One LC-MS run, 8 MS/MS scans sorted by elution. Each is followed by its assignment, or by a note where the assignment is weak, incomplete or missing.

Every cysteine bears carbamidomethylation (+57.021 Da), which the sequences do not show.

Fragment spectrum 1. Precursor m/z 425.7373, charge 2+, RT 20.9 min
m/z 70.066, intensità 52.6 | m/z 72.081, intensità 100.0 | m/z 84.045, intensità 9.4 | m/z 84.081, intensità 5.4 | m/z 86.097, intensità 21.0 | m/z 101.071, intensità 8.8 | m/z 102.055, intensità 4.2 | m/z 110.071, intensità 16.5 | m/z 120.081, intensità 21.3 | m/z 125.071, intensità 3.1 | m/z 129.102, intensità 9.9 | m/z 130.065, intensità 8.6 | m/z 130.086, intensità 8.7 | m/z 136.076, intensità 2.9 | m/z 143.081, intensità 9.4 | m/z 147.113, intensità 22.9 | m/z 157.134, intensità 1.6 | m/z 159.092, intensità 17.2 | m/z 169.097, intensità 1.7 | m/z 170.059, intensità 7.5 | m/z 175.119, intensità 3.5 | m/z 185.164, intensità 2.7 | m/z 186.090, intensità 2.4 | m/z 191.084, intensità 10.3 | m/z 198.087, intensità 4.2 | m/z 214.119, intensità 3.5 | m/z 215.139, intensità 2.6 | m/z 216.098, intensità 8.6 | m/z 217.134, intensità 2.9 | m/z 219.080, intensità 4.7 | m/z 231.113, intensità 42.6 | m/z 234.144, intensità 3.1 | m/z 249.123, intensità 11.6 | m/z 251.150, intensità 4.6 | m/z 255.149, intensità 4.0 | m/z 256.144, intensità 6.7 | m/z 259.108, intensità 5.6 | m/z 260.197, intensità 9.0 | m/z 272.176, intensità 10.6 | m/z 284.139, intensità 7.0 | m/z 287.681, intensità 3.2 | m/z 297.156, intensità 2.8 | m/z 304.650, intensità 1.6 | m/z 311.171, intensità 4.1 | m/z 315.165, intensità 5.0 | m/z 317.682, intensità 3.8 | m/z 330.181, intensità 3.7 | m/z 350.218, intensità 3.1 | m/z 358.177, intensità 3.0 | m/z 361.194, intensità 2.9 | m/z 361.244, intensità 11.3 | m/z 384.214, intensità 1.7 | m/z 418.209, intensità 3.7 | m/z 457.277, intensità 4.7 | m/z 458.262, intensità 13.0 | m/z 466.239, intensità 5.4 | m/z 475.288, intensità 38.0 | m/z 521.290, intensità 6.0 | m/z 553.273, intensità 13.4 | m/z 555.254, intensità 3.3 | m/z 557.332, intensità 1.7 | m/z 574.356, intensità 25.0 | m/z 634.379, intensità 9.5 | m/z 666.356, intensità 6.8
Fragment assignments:
m/z 147.113: y1
m/z 260.197: y2
m/z 361.244: y3
m/z 475.288: y4
m/z 574.356: y5
m/z 287.681: y5++
m/z 129.102: y1-H2O
m/z 130.086: y1-NH3
m/z 457.277: y4-H2O
m/z 458.262: y4-NH3
m/z 557.332: y5-NH3
m/z 259.108: b2-H2O
m/z 358.177: b3-H2O
m/z 102.055: a1
m/z 249.123: a2
m/z 198.087: int. NT-H2O
m/z 214.119: int. VN
m/z 215.139: int. TI
m/z 216.098: int. NT
m/z 297.156: int. VNT-H2O
m/z 315.165: int. VNT
m/z 72.081: imm V
m/z 84.045: imm E-H2O
m/z 84.081: imm K-NH3
m/z 86.097: imm L/I
m/z 120.081: imm F
Proposed peptides:
- EFVNTIK [90%]
PTMs: none
Intensity explained: 54%
Bond coverage: 5 of 6
Species: Nezara viridula

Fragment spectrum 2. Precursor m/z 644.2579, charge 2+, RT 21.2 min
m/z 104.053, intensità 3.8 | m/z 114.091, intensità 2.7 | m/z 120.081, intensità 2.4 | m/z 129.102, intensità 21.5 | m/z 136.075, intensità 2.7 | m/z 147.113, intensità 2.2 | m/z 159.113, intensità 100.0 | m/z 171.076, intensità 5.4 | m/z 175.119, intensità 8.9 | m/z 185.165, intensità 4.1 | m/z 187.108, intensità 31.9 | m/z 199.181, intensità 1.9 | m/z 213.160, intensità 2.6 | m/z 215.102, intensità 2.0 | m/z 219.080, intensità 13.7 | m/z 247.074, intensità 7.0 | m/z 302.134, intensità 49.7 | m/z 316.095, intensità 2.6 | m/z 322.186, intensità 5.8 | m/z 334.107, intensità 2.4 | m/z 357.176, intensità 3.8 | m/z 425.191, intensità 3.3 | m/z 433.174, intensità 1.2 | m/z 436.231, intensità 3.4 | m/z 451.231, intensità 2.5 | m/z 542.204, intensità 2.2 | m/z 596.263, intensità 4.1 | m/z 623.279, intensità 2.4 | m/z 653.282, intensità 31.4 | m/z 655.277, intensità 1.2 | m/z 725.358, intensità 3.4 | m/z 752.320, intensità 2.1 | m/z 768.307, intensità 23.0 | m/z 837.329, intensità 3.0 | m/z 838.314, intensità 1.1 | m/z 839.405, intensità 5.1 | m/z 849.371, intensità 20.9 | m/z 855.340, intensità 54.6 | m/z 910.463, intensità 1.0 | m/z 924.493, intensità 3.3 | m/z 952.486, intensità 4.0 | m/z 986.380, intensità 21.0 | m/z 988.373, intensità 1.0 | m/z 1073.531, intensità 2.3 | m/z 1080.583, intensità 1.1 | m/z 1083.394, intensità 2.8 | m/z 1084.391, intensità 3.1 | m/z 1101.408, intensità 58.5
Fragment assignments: none made
Proposed peptides: no peptide assigned
Part of the spectrum fits: QVRPEDNLKPEGDFER (3+, m/z 643.65): y1 175.119, y3 451.231, y5 623.279, b6 725.358, y6 752.320, b7 839.405, y7 849.371, b8 952.486, b9 1080.583

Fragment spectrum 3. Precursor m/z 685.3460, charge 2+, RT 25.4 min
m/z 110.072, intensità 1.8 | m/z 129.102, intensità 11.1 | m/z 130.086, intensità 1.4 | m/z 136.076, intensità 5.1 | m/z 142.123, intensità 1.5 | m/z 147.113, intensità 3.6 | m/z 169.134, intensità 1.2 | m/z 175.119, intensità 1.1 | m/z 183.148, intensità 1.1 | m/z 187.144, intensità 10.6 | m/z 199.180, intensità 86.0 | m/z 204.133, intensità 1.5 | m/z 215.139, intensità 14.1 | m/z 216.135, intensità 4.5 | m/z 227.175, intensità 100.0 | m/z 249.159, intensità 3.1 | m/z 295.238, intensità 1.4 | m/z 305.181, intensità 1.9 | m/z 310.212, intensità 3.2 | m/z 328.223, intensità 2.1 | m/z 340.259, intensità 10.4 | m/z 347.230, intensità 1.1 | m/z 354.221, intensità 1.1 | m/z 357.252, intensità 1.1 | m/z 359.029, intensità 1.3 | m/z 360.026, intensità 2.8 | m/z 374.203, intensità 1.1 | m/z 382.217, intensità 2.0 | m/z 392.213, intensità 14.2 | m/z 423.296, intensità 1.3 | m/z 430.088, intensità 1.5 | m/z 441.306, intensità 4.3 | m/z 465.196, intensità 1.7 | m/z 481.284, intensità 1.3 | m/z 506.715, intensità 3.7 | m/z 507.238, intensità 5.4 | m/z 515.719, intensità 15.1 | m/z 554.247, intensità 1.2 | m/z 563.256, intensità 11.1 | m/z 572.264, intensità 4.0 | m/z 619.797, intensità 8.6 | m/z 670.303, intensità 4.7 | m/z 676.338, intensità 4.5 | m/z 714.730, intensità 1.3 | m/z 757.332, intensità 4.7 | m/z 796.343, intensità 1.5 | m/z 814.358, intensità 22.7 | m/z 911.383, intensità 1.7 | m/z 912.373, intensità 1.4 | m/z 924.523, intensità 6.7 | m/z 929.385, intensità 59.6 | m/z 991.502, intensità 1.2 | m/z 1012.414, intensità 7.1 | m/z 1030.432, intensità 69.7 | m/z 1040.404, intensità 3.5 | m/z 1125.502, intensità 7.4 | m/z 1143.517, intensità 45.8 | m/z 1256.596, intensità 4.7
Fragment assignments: none made
Proposed peptides: no reliable match

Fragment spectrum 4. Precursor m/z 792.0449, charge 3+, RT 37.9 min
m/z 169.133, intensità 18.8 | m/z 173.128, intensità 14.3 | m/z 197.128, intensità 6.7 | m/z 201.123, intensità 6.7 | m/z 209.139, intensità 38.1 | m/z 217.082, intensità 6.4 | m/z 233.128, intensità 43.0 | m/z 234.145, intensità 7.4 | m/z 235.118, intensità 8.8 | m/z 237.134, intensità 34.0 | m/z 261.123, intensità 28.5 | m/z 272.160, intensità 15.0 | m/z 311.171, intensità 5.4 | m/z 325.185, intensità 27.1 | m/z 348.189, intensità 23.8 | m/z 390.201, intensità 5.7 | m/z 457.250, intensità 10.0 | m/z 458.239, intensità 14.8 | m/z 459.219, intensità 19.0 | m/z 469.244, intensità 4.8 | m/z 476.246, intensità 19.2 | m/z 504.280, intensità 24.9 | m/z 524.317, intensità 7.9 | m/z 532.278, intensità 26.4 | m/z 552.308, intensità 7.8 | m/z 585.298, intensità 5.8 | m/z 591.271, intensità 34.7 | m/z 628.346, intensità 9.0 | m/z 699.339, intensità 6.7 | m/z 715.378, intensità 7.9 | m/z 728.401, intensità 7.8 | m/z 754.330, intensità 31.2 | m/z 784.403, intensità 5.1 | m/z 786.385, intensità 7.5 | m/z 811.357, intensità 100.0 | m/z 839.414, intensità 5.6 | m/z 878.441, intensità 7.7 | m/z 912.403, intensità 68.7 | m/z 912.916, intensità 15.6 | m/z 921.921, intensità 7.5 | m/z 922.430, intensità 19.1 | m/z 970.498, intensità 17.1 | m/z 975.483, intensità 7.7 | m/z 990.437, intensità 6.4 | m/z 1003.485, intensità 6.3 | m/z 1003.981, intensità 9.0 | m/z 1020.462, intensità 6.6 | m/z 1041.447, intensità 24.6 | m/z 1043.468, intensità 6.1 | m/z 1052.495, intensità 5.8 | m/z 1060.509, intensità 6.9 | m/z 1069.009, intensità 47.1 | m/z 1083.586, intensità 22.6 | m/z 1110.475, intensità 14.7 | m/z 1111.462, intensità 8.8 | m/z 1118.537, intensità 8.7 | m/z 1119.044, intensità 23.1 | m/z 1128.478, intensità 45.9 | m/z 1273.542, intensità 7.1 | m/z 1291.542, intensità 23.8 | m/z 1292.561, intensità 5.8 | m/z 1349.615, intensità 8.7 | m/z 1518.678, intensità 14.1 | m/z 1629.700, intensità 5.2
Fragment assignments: none made
Proposed peptides: not identified

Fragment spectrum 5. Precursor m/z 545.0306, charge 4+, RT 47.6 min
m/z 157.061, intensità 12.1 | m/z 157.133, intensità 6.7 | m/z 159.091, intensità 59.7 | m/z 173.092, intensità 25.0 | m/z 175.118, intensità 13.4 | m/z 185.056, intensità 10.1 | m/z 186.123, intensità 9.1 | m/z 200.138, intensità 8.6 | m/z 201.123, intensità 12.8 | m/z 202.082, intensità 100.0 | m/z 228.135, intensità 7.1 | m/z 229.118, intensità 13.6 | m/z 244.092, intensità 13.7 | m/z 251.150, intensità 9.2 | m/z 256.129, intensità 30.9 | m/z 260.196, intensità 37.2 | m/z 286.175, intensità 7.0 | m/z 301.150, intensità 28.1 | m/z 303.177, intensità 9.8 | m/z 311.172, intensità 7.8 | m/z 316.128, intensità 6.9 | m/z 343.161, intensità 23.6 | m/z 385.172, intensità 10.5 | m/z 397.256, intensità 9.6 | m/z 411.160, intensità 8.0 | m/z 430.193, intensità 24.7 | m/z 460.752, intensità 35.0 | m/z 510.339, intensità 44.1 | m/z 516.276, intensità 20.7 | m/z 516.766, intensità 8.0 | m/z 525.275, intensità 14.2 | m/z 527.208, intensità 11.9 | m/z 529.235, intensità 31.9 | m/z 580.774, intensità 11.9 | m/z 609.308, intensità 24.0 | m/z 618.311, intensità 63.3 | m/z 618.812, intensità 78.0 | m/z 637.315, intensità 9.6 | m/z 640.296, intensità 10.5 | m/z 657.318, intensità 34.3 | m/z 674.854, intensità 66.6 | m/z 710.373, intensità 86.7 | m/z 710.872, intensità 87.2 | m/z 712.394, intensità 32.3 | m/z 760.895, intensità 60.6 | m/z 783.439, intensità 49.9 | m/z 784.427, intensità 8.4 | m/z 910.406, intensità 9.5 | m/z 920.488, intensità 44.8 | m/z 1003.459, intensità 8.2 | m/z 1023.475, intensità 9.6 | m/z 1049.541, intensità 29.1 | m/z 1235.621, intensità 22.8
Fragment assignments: none made
Proposed peptides: unknown

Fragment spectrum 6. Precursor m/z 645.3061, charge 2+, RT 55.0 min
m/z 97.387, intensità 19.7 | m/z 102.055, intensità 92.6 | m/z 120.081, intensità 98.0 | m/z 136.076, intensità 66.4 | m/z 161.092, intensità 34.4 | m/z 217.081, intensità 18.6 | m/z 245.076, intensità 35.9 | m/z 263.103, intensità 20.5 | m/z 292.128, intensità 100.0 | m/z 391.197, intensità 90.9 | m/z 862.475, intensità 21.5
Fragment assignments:
m/z 161.092: y2
m/z 292.128: b2
m/z 391.197: b3
m/z 217.081: int. DE-CO
m/z 245.076: int. DE
m/z 263.103: int. FD
m/z 102.055: imm E
m/z 120.081: imm F
m/z 136.076: imm Y
Proposed peptides:
- YQVLSFFDEAA [80%]
- other [20%]

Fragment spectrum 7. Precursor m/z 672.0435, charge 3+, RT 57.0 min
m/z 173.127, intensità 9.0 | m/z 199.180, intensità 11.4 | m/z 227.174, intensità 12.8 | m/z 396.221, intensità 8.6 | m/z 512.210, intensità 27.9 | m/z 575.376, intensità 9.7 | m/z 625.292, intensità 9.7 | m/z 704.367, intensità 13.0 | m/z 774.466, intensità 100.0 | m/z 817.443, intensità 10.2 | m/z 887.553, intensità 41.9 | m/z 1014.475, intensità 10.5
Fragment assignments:
m/z 575.376: y5
m/z 774.466: y8
m/z 887.553: y9
m/z 1014.475: b10
m/z 512.210: b5-H2O
m/z 625.292: b6-H2O
m/z 199.180: int. IL-CO
m/z 227.174: int. IL
Proposed peptides:
- ENTNAILSGNLLGAALTITK [60%]
- other [40%]

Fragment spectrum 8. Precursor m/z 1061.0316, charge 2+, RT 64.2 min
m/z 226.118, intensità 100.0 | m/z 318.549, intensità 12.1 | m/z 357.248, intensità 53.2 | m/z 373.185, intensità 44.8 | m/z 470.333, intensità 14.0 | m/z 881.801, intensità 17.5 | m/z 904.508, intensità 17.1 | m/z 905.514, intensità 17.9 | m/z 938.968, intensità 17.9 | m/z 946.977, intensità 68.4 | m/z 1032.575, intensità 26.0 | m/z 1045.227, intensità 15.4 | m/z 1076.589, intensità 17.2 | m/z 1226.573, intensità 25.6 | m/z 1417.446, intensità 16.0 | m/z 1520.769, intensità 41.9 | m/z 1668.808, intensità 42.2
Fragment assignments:
m/z 357.248: y3
m/z 470.333: y4
m/z 904.508: y8
m/z 1032.575: y9
m/z 1520.769: y13
m/z 946.977: y16++
m/z 226.118: int. PQ
m/z 373.185: int. PQF
m/z 905.514: y8 M+1
Proposed peptides:
- DLPQFMDEIQTFGELPLK [90%]
PTMs: none
Intensity explained: 70%
Bond coverage: 6 of 17
Species: Nezara viridula

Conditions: Species of origin: Nezara viridula. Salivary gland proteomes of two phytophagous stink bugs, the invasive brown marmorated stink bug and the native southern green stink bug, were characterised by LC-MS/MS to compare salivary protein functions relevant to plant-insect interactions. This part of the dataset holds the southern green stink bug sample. The sample: material: salivary glands; sex and stage: mature female; extract: soluble protein extract, trypsin digest. enzyme=trypsin. The mass spectrometer was Q Exactive Plus.